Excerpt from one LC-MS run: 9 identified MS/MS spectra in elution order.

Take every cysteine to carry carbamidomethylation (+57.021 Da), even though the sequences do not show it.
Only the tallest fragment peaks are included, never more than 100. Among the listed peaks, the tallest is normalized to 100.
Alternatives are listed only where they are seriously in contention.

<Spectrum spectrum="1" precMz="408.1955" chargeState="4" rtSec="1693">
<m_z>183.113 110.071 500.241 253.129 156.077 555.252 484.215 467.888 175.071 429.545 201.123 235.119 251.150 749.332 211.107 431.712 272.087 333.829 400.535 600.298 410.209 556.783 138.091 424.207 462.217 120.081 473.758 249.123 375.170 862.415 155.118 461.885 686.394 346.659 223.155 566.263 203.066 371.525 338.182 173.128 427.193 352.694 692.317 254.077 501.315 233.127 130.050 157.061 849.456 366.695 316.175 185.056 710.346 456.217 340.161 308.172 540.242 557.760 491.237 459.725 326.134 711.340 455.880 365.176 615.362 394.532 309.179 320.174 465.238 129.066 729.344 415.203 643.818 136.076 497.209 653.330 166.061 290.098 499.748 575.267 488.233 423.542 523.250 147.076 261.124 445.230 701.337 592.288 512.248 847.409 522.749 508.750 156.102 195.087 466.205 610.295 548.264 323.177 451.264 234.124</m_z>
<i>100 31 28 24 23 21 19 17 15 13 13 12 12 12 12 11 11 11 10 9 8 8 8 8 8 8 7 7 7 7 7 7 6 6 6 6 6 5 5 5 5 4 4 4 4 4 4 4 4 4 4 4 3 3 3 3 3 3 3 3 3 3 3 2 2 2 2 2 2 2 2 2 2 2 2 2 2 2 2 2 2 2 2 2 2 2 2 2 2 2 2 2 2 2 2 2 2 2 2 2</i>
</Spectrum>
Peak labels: y1 +H (156.077), y2 +P (253.129), y3 +S (340.161), y4 +S (427.193), y5 +G (484.215), y6 +A (555.252), y7 +H (692.317), y7^2 (346.659), y8 +G (749.332), y8^2 (375.170), y9 +L (862.415), y9^2 (431.712), y10^2 +H (500.241), y10^3 (333.829), y11^2 +L (556.783), y11^3 (371.525), y12^2 +S (600.298), y12^3 (400.535), y13^2 +S (643.818), y13^3 (429.545), y14^3 +N[+0.9840] (467.888), y2-H2O (235.119), y5-H2O (466.205), y10-H2O^2 (491.237), b2-H2O (211.107), b3-H2O (326.134), a2 (201.123), internal AG (129.066), internal SS-CO (147.076), internal SS-H2O (157.061), internal SS (175.071), internal N[+0.9840]S-H2O (185.056), internal GH (195.087), internal N[+0.9840]S (203.066), internal LH-CO (223.155), internal LH (251.150), internal N[+0.9840]SS-H2O (272.087), internal N[+0.9840]SS (290.098), internal HLG (308.172), internal SLH-H2O (320.174), internal SLH (338.182), internal HLGH (445.230), internal SLHL (451.264), imm(H) (110.071)
Candidate: EVN[+0.9840]SSLHLGHAGSSPH (0.99)
Calculated monoisotopic mass: 1628.7543 Da; Precursor neutral mass: 1628.753 Da

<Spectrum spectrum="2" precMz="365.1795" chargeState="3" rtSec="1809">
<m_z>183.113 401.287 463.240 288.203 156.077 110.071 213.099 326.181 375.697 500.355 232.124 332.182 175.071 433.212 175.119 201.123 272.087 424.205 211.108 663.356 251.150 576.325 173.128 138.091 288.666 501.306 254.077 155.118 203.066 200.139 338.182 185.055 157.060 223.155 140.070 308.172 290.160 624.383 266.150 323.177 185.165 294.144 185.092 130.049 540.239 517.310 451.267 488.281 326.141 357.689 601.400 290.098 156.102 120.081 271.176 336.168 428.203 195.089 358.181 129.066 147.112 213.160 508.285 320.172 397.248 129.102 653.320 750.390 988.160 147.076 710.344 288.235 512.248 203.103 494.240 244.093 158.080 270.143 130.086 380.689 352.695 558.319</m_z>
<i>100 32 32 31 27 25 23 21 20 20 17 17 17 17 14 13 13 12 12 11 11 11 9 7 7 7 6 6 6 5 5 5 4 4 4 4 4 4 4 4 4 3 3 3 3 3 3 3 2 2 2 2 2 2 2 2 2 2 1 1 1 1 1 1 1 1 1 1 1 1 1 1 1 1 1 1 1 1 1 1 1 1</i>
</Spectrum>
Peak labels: y1 +H (156.077), y2 +G (213.099), y3 +L (326.181), y4 +H (463.240), y4^2 (232.124), y5 +L (576.325), y5^2 (288.666), y6 +S (663.356), y6^2 (332.182), y7 +S (750.390), y7^2 (375.697), y8^2 +N[+0.9840] (433.212), y2-H2O (195.089), y3-H2O (308.172), y6-H2O^2 (323.177), y8-H2O^2 (424.205), b2-H2O (211.108), a2 (201.123), internal SS-CO (147.076), internal SS-H2O (157.060), internal SS (175.071), internal N[+0.9840]S-H2O (185.055), internal N[+0.9840]S (203.066), internal LH-CO (223.155), internal LH (251.150), internal N[+0.9840]SS-H2O (272.087), internal N[+0.9840]SS (290.098), internal SLH-H2O (320.172), internal SLH (338.182), internal SLHL (451.267), imm(H) (110.071)
Candidate: EVN[+0.9840]SSLHLGH (0.99)
Calculated monoisotopic mass: 1092.5200 Da; Precursor neutral mass: 1092.517 Da

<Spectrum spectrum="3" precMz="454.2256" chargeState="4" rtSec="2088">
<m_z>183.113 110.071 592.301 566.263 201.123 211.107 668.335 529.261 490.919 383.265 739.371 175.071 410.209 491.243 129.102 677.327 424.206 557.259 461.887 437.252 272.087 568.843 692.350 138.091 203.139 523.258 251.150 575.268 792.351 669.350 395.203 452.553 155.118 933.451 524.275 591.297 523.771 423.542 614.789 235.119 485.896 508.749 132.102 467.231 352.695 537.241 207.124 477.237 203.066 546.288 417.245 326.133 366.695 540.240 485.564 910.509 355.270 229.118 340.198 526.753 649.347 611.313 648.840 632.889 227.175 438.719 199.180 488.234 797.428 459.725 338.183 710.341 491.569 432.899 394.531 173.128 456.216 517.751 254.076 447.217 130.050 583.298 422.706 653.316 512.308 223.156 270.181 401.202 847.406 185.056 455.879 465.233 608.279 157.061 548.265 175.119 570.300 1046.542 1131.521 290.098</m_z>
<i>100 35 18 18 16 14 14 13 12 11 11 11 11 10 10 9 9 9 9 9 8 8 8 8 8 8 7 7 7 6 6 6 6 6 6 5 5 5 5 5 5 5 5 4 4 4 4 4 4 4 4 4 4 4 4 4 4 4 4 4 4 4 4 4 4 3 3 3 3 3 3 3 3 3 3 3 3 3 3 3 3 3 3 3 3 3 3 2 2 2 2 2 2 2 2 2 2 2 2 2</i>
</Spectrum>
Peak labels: y1 +L (132.102), y2 +A (203.139), y3 +H (340.198), y4 +P (437.252), y6 +SS (611.313), y7 +G (668.335), y8 +A (739.371), y9^2 +H (438.719), y10 +G (933.451), y10^2 (467.231), y11 +L (1046.542), y11^2 (523.771), y12^2 +H (592.301), y12^3 (395.203), y13^2 +L (648.840), y13^3 (432.899), y15^3 +SS (490.919), y16^3 +N[+0.9840] (529.261), b2 +EV (229.118), y12-H2O^2 (583.298), b2-H2O (211.107), b3-H2O (326.133), a2 (201.123), internal N[+0.9840]SS-H2O (272.087), internal N[+0.9840]SS (290.098), internal SLH (338.183), imm(H) (110.071), y11^2+i (524.275), y13^2+i (649.347)
Candidate: EVN[+0.9840]SSLHLGHAGSSPHAL (0.99)
Calculated monoisotopic mass: 1812.8755 Da; Precursor neutral mass: 1812.873 Da

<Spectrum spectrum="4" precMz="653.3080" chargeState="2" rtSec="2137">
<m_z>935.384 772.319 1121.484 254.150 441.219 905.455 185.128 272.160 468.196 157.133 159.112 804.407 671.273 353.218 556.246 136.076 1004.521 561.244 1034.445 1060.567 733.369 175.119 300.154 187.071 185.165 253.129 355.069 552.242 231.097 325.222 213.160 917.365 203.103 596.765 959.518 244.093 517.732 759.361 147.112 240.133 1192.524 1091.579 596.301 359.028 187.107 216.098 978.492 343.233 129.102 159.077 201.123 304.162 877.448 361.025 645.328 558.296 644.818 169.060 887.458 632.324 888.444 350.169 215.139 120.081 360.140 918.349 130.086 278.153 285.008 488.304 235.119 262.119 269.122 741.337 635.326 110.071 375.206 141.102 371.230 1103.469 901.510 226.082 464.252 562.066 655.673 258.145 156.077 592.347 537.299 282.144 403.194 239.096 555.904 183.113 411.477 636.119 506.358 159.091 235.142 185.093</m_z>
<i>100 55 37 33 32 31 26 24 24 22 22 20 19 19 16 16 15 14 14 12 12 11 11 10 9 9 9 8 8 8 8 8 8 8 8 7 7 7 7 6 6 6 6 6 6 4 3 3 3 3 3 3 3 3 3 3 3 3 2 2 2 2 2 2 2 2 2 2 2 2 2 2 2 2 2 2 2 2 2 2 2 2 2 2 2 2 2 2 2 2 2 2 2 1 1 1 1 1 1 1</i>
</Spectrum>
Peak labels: y1 +R (175.119), y2 +E (304.162), y3 +H (441.219), y4 +D (556.246), y5 +D (671.273), y6 +T (772.319), y7 +Y (935.384), y7^2 (468.196), y8 +V (1034.445), y8^2 (517.732), y9 +S (1121.484), y9^2 (561.244), y10 +A (1192.524), y10^2 (596.765), b2 +LA (185.128), b3 +S (272.160), b4 +V (371.230), y7-H2O (917.365), y7-NH3 (918.349), y9-H2O (1103.469), y9-H2O^2 (552.242), b3-H2O (254.150), b4-H2O (353.218), a2 (157.133), a4 (343.233), internal AS (159.077), internal SV-CO (159.112), internal SV (187.107), internal ASV-H2O (240.133), internal ASV (258.145), internal SVY (350.169), imm(H) (110.071), imm(Y) (136.076)
Candidate: LASVYTDDHER (0.99)
Calculated monoisotopic mass: 1304.5997 Da; Precursor neutral mass: 1304.601 Da

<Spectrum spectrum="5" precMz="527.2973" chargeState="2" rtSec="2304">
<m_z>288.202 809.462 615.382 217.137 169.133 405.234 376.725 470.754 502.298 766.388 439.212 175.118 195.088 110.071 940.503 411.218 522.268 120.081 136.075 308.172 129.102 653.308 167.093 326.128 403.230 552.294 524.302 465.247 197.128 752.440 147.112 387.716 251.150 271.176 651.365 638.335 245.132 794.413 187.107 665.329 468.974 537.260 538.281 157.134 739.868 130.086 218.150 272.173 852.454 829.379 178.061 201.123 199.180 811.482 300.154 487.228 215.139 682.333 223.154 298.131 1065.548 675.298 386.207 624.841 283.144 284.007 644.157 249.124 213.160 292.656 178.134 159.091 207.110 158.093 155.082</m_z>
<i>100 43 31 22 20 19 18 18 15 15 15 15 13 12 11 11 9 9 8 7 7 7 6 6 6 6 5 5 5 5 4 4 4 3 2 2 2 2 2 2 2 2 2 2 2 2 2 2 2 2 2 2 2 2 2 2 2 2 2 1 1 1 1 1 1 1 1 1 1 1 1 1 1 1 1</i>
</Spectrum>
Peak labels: y1 +R (175.118), y2 +L (288.202), y3 +D (403.230), y4 +V (502.298), y5 +L (615.382), y6 +H (752.440), y6^2 (376.725), y7 +G (809.462), y7^2 (405.234), y8 +M (940.503), y8^2 (470.754), b2 +IM (245.132), b4 +GH (439.212), b5 +L (552.294), b6 +V (651.365), b7 +D (766.388), y1-NH3 (158.093), y2-NH3 (271.176), y3-NH3 (386.207), a2 (217.137), a4 (411.218), a5 (524.302), internal GH-CO (167.093), internal GH (195.088), internal LV (213.160), internal HL-CO (223.154), internal HL (251.150), internal GHL (308.172), internal MGH (326.128), internal HLVD (465.247), imm(H) (110.071)
Candidate: IMGHLVDLR (0.99)
Calculated monoisotopic mass: 1052.5801 Da; Precursor neutral mass: 1052.580 Da

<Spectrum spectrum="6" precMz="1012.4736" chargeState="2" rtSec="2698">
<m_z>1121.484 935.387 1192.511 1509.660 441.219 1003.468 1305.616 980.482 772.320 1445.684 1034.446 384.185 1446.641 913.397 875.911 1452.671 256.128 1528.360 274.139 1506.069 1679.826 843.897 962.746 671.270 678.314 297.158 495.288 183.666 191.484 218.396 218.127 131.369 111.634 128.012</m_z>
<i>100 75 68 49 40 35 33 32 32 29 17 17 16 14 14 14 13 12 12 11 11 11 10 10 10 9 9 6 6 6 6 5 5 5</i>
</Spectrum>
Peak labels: y3 +HER (441.219), y5 +DD (671.270), y6 +T (772.320), y7 +Y (935.387), y8 +V (1034.446), y9 +S (1121.484), y10 +A (1192.511), y11 +L (1305.616), y12 +M[+15.9949] (1452.671), y13 +G (1509.660), y16^2 +AGL (875.911), b3 +SSV (274.139), b3-H2O (256.128), b5-H2O (384.185), precursor-H2O^2 (1003.468)
Candidate: SSVAGLGM[+15.9949]LASVYTDDHER (0.99)
Calculated monoisotopic mass: 2022.9317 Da; Precursor neutral mass: 2022.933 Da

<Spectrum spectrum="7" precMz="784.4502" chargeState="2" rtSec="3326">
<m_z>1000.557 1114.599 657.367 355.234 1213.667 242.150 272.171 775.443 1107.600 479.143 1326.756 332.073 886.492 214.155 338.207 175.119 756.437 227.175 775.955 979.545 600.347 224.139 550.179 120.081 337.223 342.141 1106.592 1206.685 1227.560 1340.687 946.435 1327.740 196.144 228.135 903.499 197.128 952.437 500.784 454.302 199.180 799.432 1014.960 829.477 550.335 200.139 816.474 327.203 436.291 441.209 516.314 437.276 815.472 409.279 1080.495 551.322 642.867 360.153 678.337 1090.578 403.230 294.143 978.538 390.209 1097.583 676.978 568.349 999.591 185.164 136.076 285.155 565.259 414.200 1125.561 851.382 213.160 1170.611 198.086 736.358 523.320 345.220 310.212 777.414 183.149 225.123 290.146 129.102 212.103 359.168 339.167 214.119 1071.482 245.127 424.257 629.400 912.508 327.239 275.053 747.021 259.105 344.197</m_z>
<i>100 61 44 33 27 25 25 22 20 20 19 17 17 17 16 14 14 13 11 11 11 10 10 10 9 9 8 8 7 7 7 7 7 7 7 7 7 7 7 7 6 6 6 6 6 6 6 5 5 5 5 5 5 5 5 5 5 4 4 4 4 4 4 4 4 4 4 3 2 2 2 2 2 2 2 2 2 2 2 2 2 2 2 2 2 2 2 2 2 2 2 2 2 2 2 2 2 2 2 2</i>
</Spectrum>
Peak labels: y1 +R (175.119), y3 +TN (390.209), y5 +PL (600.347), y6 +G (657.367), y7 +V (756.437), y8 +F (903.499), y9 +P (1000.557), y9^2 (500.784), y10 +N (1114.599), y11 +V (1213.667), y12 +L (1326.756), b2 +QL (242.150), b3 +L (355.234), b4 +V (454.302), b5 +N (568.349), y10-NH3 (1097.583), b2-H2O (224.139), b2-NH3 (225.123), b3-H2O (337.223), b3-NH3 (338.207), b4-H2O (436.291), b4-NH3 (437.276), b5-H2O (550.335), b5-NH3 (551.322), a2 (214.155), a3 (327.239), precursor-H2O^2 (775.443), internal LV-CO (185.164), internal LL-CO (199.180), internal NP (212.103), internal LV (213.160), internal VN (214.119), internal LL (227.175), internal PF (245.127), internal LVN (327.203), internal PFV (344.197), internal NPF (359.168), internal LVNP (424.257), imm(F) (120.081)
Candidate: QLLVNPFVGPLTNR (0.99)
Calculated monoisotopic mass: 1566.8882 Da; Precursor neutral mass: 1566.886 Da

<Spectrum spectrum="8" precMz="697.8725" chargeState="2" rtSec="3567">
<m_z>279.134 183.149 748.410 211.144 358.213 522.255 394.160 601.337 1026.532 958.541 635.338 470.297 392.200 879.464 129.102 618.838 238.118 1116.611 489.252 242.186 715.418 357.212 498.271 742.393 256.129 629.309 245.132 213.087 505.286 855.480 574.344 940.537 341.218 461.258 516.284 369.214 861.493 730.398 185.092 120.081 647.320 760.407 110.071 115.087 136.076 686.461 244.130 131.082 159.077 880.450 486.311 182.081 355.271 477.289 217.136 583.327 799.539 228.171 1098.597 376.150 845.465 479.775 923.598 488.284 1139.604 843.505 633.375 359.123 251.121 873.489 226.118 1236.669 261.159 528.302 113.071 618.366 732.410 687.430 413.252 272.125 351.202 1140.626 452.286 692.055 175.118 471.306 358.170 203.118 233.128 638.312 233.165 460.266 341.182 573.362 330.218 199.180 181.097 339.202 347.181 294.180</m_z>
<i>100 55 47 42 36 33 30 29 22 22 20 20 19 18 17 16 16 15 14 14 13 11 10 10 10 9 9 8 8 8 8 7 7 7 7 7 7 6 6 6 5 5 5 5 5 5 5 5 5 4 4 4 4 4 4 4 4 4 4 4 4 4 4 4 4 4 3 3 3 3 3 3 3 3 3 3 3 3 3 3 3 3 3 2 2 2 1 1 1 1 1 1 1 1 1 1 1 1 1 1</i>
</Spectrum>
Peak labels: y1 +Y (182.081), y2 +P (279.134), y3 +D (394.160), y4 +K (522.255), y5 +L (635.338), y7 +ML (879.464), y8 +F (1026.532), y10 +PL (1236.669), y10^2 (618.838), b2 +GT (159.077), b3 +P (256.129), b4 +L (369.214), b5 +F (516.284), b6 +M (647.320), b7 +L (760.407), b8 +L (873.489), b10 +KD (1116.611), y3-H2O (376.150), b3-H2O (238.118), b4-H2O (351.202), b5-H2O (498.271), b6-H2O (629.309), b7-H2O (742.393), b8-H2O (855.480), b10-H2O (1098.597), a2 (131.082), a4 (341.218), a5 (488.284), a7 (732.410), internal PL-CO (183.149), internal DP-CO (185.092), internal PL (211.144), internal DP (213.087), internal ML-CO (217.136), internal LF-CO (233.165), internal LK (242.186), internal KD (244.130), internal ML (245.132), internal LF (261.159), internal KDP (341.182), internal LLK (355.271), internal LKD (357.212), internal PLF (358.213), internal LFM (392.200), internal LLKD (470.297), internal MLLK (486.311), internal PLFM (489.252), internal LFML (505.286), internal PLFMLL (715.418), imm(F) (120.081), imm(Y) (136.076)
Candidate: GTPLFMLLKDPY (0.99)
Calculated monoisotopic mass: 1393.7316 Da; Precursor neutral mass: 1393.730 Da

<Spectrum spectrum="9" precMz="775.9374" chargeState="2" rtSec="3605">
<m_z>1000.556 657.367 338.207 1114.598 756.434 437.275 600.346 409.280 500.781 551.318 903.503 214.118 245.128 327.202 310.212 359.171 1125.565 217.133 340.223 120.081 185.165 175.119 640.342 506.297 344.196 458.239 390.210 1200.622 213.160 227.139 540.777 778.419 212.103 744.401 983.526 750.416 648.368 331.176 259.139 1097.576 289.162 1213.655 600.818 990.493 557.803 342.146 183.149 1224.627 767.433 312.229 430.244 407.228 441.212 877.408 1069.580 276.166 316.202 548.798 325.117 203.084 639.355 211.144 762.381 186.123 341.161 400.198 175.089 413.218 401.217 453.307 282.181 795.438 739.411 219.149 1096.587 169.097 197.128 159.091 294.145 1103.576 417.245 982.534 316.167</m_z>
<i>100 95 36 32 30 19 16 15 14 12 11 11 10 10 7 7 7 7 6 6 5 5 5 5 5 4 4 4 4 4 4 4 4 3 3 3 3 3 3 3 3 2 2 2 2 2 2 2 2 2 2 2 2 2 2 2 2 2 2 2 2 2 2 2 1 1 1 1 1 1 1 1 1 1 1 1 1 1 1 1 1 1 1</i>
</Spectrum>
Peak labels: y1 +R (175.119), y2 +N (289.162), y3 +T (390.210), y5 +PL (600.346), y6 +G (657.367), y7 +V (756.434), y8 +F (903.503), y9 +P (1000.556), y9^2 (500.781), y10 +N (1114.598), y10^2 (557.803), b3 +[-17.0265]-QLL (338.207), b4 +V (437.275), b5 +N (551.318), b6 +P (648.368), b7 +F (795.438), y6-H2O (639.355), y6-NH3 (640.342), y7-NH3 (739.411), y9-NH3 (983.526), y10-H2O (1096.587), y10-NH3 (1097.576), y10-H2O^2 (548.798), b7-NH3 (778.419), a2 (197.128), a3 (310.212), a4 (409.280), internal PL-CO (183.149), internal LV-CO (185.165), internal VN-CO (186.123), internal PL (211.144), internal NP (212.103), internal LV (213.160), internal VN (214.118), internal PF-CO (217.133), internal PF (245.128), internal LVN (327.202), internal PFV (344.196), internal NPF (359.171), internal PFVG (401.217), internal VNPF (458.239), imm(F) (120.081)
Candidate: [-17.0265]-QLLVNPFVGPLTNR (0.99)
Calculated monoisotopic mass: 1549.8617 Da; Precursor neutral mass: 1549.860 Da

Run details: This sample is of Homo sapiens origin. The technique used to fragment the peptides was HCD.